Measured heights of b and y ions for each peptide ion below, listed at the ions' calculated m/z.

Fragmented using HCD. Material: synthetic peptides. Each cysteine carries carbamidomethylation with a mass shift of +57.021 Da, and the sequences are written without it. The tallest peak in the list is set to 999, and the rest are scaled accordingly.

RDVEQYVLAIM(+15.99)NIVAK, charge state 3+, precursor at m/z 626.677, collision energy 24
147.1128	311	y1
159.1128	94	y3^2
218.1499	286	y2
317.2183	194	y3
396.1878	420	b6^2
402.7360	177	y7^2
438.2546	160	y8^2
445.7220	672	b7^2
494.7966	377	y9^2
502.2640	539	b8^2
537.7825	174	b9^2
544.3453	220	y5
594.3246	370	b10^2
625.8625	318	y11^2
628.3049	501	b5
691.3807	601	y6
781.4058	479	b13^2
791.3682	999	b6
804.4648	675	y7
875.5019	909	y8
890.4366	824	b7
988.5859	858	y9
1003.5208	322	b8
1074.5579	214	b9
1087.6544	171	y10
1187.6418	98	b10

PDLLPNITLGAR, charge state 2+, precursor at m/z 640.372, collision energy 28
175.1190	23	y1
213.0870	192	b2
246.1561	3	y2
303.1775	15	y3
326.1711	644	b3
416.2616	15	y4
421.2481	61	y8^2
439.2551	244	b4
477.7902	21	y9^2
517.3093	43	y5
536.3079	12	b5
630.3933	14	y6
744.4363	28	y7
763.4349	12	b7
841.4890	999	y8
954.5731	76	y9
1067.6571	38	y10
1182.6841	32	y11

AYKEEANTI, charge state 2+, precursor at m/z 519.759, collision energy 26
132.1019	693	y1
233.1496	999	y2
235.1077	441	b2
346.6661	29	b6^2
347.1925	82	y3
363.2027	83	b3
403.6876	229	b7^2
418.2296	41	y4
454.2114	765	b8^2
484.2402	23	y8^2
492.2453	145	b4
547.2722	18	y5
621.2878	347	b5
676.3148	33	y6
692.3250	420	b6
804.4098	684	y7
806.3679	706	b7
907.4156	537	b8
967.4731	71	y8

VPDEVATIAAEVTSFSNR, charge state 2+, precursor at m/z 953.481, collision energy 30
175.1190	225	y1
197.1284	540	b2
441.1980	999	b4
540.2664	512	b5
541.2673	219	y10^2
611.3035	262	b6
711.3420	143	y6
712.3512	240	b7
810.4105	270	y7
939.4531	268	y8
1010.4902	206	y9
1081.5272	655	y10
1195.6205	437	b12
1295.6591	290	y12
1296.6682	682	b13
1366.6962	333	y13

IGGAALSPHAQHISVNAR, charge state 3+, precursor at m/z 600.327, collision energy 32
171.1128	187	b2
175.1190	46	y1
228.1343	236	b3
230.1373	4	y4^2
246.1561	19	y2
299.1714	81	b4
360.1990	52	y3
370.2085	131	b5
398.7249	30	y7^2
459.2674	32	y4
483.2926	11	b6
498.2727	51	y9^2
546.2994	269	y5
566.8021	456	y10^2
570.3246	5	b7
570.7991	18	b12^2
615.3286	999	y11^2
658.8445	527	y12^2
715.3866	330	y13^2
750.9052	443	y14^2
777.4128	11	b16^2
786.4237	109	y15^2
796.4424	186	y7
804.4363	5	b9
814.9344	264	y16^2
843.4451	920	y17^2
924.5010	163	y8
995.5381	198	y9
1003.5320	6	b11
1132.5970	59	y10
1140.5908	24	b12
1229.6498	180	y11
1316.6818	71	y12
1429.7659	10	y13

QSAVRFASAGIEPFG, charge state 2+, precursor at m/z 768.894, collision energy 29
216.0979	16	b2
223.1077	260	y2
287.1350	14	b3
320.1605	999	y3
449.2031	62	y4
488.2540	67	b10^2
542.3045	16	b5
544.7960	22	b11^2
609.3173	39	b12^2
657.8437	13	b13^2
689.3729	12	b6
690.3457	8	y7
731.3779	11	b14^2
760.4100	73	b7
847.4421	30	b8
918.4792	57	b9
975.5007	115	b10
1088.5847	186	b11
1151.5844	9	y11
1217.6273	885	b12
1321.6899	12	y13

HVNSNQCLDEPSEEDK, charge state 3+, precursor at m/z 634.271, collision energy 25
147.1128	22	y1
262.1397	67	y2
276.6299	83	b5^2
340.6592	408	b6^2
351.1775	51	b3
352.6585	290	y6^2
391.1823	52	y3
417.1798	11	y7^2
420.6745	407	b7^2
438.2096	47	b4
474.6933	30	y8^2
477.2165	68	b8^2
520.2249	29	y4
531.2353	57	y9^2
534.7300	68	b9^2
552.2525	188	b5
599.2513	132	b10^2
607.2570	72	y5
611.2506	106	y10^2
675.2799	42	y11^2
680.3110	410	b6
704.3098	953	y6
732.3014	32	y12^2
833.3523	275	y7
840.3417	358	b7
948.3793	999	y8
953.4258	146	b8
1061.4634	347	y9
1068.4528	94	b9
1197.4954	122	b10
1221.4940	114	y10

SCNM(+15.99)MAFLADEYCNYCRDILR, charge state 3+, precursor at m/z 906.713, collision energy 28
175.1190	295	y1
248.0699	534	b2
362.1129	133	b3
401.2871	131	y3
509.1483	346	b4
781.3480	345	y11^2
838.8614	269	y12^2
874.3799	589	y13^2
930.9220	754	y14^2
1004.4562	810	y15^2
1039.9747	999	y16^2
1105.4950	574	y17^2
1236.0342	230	y19^2

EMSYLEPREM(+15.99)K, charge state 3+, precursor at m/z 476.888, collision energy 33
147.1128	92	y1
261.0904	44	b2
294.1482	119	y2
338.6760	687	y5^2
348.1224	7	b3
403.1973	226	y6^2
423.1908	10	y3
459.7393	825	y7^2
541.2710	272	y8^2
579.2919	18	y4
584.7870	408	y9^2
650.3073	13	y10^2
676.3447	999	y5
805.3873	320	y6
918.4713	270	y7
1081.5347	11	y8
1168.5667	8	y9

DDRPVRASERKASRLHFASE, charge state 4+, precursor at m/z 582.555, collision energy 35
148.0604	999	y1
231.0612	41	b2
235.0925	573	y2
247.1330	21	b6^3
370.1959	159	b6^2
387.1623	80	b3
394.8707	180	b10^3
405.7145	19	b7^2
437.5690	84	b11^3
449.2305	18	b8^2
461.2480	48	b12^3
490.2587	33	b13^3
509.2592	36	y9^2
513.7518	79	b9^2
530.2778	31	y14^3
542.2924	130	b14^3
573.3067	63	y10^2
579.9871	27	b15^3
582.3116	626	y15^3
591.8024	30	b10^2
615.3344	36	y16^3
625.6734	69	b16^3
647.6853	165	y17^3
651.3573	95	y11^2
698.3752	66	b18^3
727.3859	52	b19^3
794.9131	68	y14^2
1145.6062	24	y10

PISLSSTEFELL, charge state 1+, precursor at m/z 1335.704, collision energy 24
211.1441	14	b2
245.1860	3	y2
298.1761	34	b3
374.2286	5	y3
411.2602	58	b4
498.2922	133	b5
521.2970	14	y4
585.3243	72	b6
650.3396	83	y5
686.3719	95	b7
751.3873	24	y6
815.4146	425	b8
838.4193	38	y7
925.4513	74	y8
962.4829	350	b9
1038.5354	40	y9
1091.5255	898	b10
1125.5674	76	y10
1204.6096	999	b11
1238.6515	5	y11

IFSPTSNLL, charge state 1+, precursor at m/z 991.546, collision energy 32
245.1860	157	y2
261.1598	355	b2
348.1918	365	b3
446.2609	65	y4
546.2922	67	b5
644.3614	999	y6
731.3934	327	y7
747.3672	242	b7
860.4512	101	b8

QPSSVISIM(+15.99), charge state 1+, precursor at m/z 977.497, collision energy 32
166.0532	999	y1
279.1373	502	y2
366.1693	210	y3
400.1827	117	b4
479.2534	425	y4
499.2511	489	b5
612.3351	255	b6
699.3672	145	b7
812.4512	130	b8